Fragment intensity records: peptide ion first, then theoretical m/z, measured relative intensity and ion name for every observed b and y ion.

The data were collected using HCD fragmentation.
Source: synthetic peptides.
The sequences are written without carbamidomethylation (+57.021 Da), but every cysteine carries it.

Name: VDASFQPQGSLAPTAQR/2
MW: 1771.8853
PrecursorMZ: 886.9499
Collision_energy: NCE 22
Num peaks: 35
175.119 4 y1
215.103 2 b2
286.140 3 b3
303.178 5 y2
373.172 6 b4
374.215 3 y3
514.778 1 y10++
520.240 10 b5
563.304 14 y11++
572.315 62 y5
627.333 13 y12++
643.352 22 y6
648.299 49 b6
700.868 5 y13++
744.384 5 y14++
745.352 1 b7
756.436 6 y7
779.902 7 y15++
837.416 1 y16++
843.468 5 y8
873.410 4 b8
900.490 11 y9
930.432 2 b9
1017.464 2 b10
1028.548 3 y10
1125.601 100 y11
1130.548 5 b11
1201.585 16 b12
1253.660 10 y12
1298.638 1 b13
1399.685 1 b14
1400.728 3 y13
1470.722 1 b15
1487.760 1 y14
1598.781 1 b16

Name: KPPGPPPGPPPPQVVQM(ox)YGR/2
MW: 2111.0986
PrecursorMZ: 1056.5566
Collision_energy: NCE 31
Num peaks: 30
175.119 7 y1
226.155 17 b2
323.208 5 b3
380.229 13 b4
395.204 4 y3
477.282 8 b5
542.239 3 y4
574.335 3 b6
644.329 3 y11++
670.298 4 y5
692.856 4 y12++
728.409 11 b8
769.893 7 y14++
785.941 4 b16++
818.419 20 y15++
825.462 6 b9
866.946 40 y16++
868.435 3 y7
895.456 14 y17++
943.983 21 y18++
992.509 100 y19++
1287.651 6 y11
1343.747 3 b14
1384.704 12 y12
1442.815 4 b15
1538.778 7 y14
1635.831 11 y15
1732.884 6 y16
1789.905 5 y17
1886.958 8 y18

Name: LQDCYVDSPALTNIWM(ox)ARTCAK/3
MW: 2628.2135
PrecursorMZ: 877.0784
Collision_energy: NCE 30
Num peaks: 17
147.113 20 y1
242.150 64 b2
357.177 23 b3
479.228 6 y4
684.332 14 y11++
706.366 9 y6
824.919 59 y14++
853.402 19 y7
868.435 100 y15++
925.948 47 y16++
975.482 61 y17++
1039.481 25 y8
1057.014 18 y18++
1152.565 10 y9
1194.543 27 y20++
1266.608 17 y10
1367.656 20 y11

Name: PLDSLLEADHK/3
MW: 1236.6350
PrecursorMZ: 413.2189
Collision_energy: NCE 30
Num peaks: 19
147.113 17 y1
211.144 46 b2
235.622 5 y4++
284.172 77 y2
326.171 96 b3
356.685 9 y6++
399.199 17 y3
413.203 83 b4
456.743 5 y8++
470.236 57 y4
514.256 4 y9++
526.287 50 b5
570.798 3 y10++
599.278 100 y5
639.371 7 b6
712.362 32 y6
825.446 3 y7
912.479 5 y8
1027.505 4 y9

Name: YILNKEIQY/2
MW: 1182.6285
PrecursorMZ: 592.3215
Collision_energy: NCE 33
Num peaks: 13
182.081 100 y1
277.155 100 b2
310.140 17 y2
390.239 6 b3
423.224 5 y3
504.282 11 b4
632.377 14 b5
680.361 22 y5
761.419 46 b6
794.404 38 y6
874.503 19 b7
907.488 80 y7
1020.572 4 y8

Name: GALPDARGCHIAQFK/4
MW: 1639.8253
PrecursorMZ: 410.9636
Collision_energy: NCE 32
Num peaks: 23
129.066 15 b2
147.113 21 y1
242.150 4 b3
247.142 1 y4++
294.181 29 y2
303.684 1 y5++
372.214 3 y6++
396.542 34 y10+++
422.240 7 y3
434.884 4 y11+++
449.714 2 b9++
452.229 1 y7++
467.235 100 y12+++
480.740 1 y8++
493.277 47 y4
504.930 2 y13+++
594.309 38 y10++
606.361 19 y5
651.822 42 y11++
700.349 28 y12++
738.389 1 b8
743.420 2 y6
960.472 1 y8

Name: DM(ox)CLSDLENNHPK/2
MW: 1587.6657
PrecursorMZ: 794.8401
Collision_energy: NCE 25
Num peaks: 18
244.166 48 y2
263.070 28 b2
381.224 4 y3
423.100 44 b3
495.267 4 y4
536.184 20 b4
609.310 17 y5
623.216 11 b5
663.809 43 y11++
737.327 35 y12++
738.243 7 b6
738.353 22 y6
851.437 27 y7
966.464 28 y8
1053.496 100 y9
1166.580 28 y10
1326.611 34 y11
1345.515 24 b11

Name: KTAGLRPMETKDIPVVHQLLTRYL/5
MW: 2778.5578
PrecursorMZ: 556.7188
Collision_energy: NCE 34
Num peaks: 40
132.102 97 y1
230.150 12 b2
242.154 10 b7+++
295.165 3 y2
301.187 1 b3
314.200 3 b6++
333.203 2 y5++
358.208 1 b4
428.247 5 b8++
443.571 18 b12+++
446.935 25 y11+++
451.266 8 y3
453.774 2 y7++
481.266 11 b13+++
492.768 12 b9++
522.303 32 y8++
543.292 11 b10++
546.640 3 b15+++
552.314 31 y4
571.838 15 y9++
607.340 11 b11++
621.372 8 y10++
625.349 10 b17+++
642.367 2 y16+++
664.853 26 b12++
665.398 42 y5
669.898 100 y11++
721.395 6 b13++
726.440 8 y12++
769.922 2 b14++
778.482 29 y6
783.954 7 y13++
827.133 3 y21+++
868.990 3 b16++
884.495 4 y23+++
906.541 24 y7
984.530 4 b9
1043.600 14 y8
1085.577 3 b10
1142.668 4 y9

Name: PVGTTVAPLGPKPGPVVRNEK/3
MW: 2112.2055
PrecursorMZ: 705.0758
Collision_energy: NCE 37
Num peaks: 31
147.113 8 y1
197.128 44 b2
254.150 24 b3
355.198 9 b4
421.248 3 y7++
456.245 5 b5
498.285 10 y9++
546.299 5 y4
555.314 4 b6
562.333 4 y10++
626.351 4 b7
639.370 14 y12++
645.368 5 y5
695.912 4 y13++
744.436 79 y6
744.438 79 y14++
779.957 38 y15++
829.491 13 y16++
841.489 11 y7
880.015 10 y17++
898.510 13 y8
930.539 7 y18++
959.049 39 y19++
995.563 100 y9
1008.584 10 y20++
1123.658 4 y10
1220.711 20 y11
1277.732 24 y12
1390.817 9 y13
1487.869 51 y14
1558.906 15 y15

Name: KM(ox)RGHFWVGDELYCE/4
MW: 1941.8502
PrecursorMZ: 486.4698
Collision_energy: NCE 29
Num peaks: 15
148.060 92 y1
308.091 56 y2
320.494 6 b7+++
387.197 9 b6++
410.866 8 b10+++
453.880 4 b11+++
471.154 7 y3
529.771 21 b8++
558.282 11 b9++
615.795 36 b10++
626.319 3 b5
680.317 100 b11++
736.859 68 b12++
773.388 6 b6
818.390 11 b13++

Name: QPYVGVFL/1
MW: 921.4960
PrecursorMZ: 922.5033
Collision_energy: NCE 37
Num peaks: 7
132.102 3 y1
226.119 36 b2
279.170 82 y2
389.182 100 b3
545.272 10 b5
644.340 4 b6
791.409 25 b7

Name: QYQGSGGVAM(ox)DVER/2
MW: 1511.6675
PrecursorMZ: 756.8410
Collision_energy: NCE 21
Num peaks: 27
175.119 14 y1
292.129 33 b2
304.162 16 y2
403.230 11 y3
420.188 27 b3
477.209 6 b4
518.257 19 y4
518.740 2 y10++
564.241 10 b5
611.280 61 y12++
621.263 4 b6
665.292 26 y5
678.284 3 b7
692.812 13 y13++
736.329 100 y6
777.353 12 b8
835.398 14 y7
848.390 3 b9
892.419 26 y8
949.441 60 y9
995.425 2 b10
1036.473 24 y10
1093.494 71 y11
1110.452 2 b11
1209.521 3 b12
1221.553 29 y12
1338.563 3 b13

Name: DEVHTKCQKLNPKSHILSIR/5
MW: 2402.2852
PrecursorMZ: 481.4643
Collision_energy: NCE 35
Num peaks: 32
175.119 40 y1
188.121 1 y3++
244.663 3 y4++
245.077 44 b2
288.203 8 y2
301.205 4 y5++
344.145 2 b3
350.885 6 y9+++
369.735 12 y6++
375.235 95 y3
376.182 1 b9+++
413.251 13 y7++
469.293 2 y12+++
477.298 8 y8++
488.319 100 y4
525.825 20 y9++
563.769 4 b9++
565.323 10 y14+++
582.252 2 b5
582.846 8 y10++
601.403 19 y5
601.637 17 b15+++
608.021 4 y15+++
620.311 4 b10++
641.703 12 y16+++
687.390 2 y17+++
703.436 3 y12++
738.462 3 y6
767.465 2 y13++
825.494 8 y7
847.480 2 y14++
1050.642 1 y9